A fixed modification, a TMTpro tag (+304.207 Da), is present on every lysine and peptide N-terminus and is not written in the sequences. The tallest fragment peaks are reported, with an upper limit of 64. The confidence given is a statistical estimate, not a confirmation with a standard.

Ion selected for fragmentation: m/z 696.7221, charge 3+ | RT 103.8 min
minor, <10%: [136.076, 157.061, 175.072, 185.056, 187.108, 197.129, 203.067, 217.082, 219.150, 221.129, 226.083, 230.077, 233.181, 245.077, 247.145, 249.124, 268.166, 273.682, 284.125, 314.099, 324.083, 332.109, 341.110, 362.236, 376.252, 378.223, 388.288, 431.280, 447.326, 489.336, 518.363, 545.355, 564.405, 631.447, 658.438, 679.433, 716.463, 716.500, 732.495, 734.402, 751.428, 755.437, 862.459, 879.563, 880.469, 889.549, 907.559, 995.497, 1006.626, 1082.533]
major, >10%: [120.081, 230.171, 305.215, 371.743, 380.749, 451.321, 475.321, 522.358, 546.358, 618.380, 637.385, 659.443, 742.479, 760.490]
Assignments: [(120.081, "imm. F"), (175.072, "SD-CO internal"), (185.056, "SD-H2O internal"), (187.108, "VS internal"), (203.067, "SD internal"), (217.082, "DE-CO internal"), (219.150, "FV-CO internal"), (221.129, "TF-CO internal"), (230.077, "ND internal"), (245.077, "DE internal"), (247.145, "FV internal"), (249.124, "TF internal"), (305.215, "cleaved tag"), (314.099, "SDE-H2O internal"), (332.109, "SDE internal"), (362.236, "b1"), (447.326, "a2"), (451.321, "y1"), (475.321, "b2"), (518.363, "a3"), (522.358, "y2"), (546.358, "b3"), (631.447, "a4"), (637.385, "y3"), (659.443, "b4"), (732.495, "a5"), (734.402, "y4-NH3"), (742.479, "b5-H2O"), (751.428, "y4"), (760.490, "b5"), (862.459, "y5-H2O"), (879.563, "a6"), (880.469, "y5"), (889.549, "b6-H2O"), (907.559, "b6"), (995.497, "y6"), (1006.626, "b7"), (1082.533, "y7")]
Interpretation: GLAITFVSDENDAK
Estimated probability: 99%
Elemental formula: C80[13C]14H152N18[15N]4O30
Mass error: +2.3 ppm
Intensity explained: 81%
Bonds covered: 13 of 13
Protein: Spliceosome RNA helicase Ddx39b (Ddx39b, Q63413)
Position in protein: 385-398
Protein's organism: Rattus norvegicus
Observed mass: 2087.144 Da

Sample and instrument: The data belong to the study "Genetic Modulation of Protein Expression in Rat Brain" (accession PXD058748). Sample species: Rattus norvegicus. Recorded for this sample: material: whole brain. enzyme=trypsin. Acquired on Orbitrap Fusion with HCD.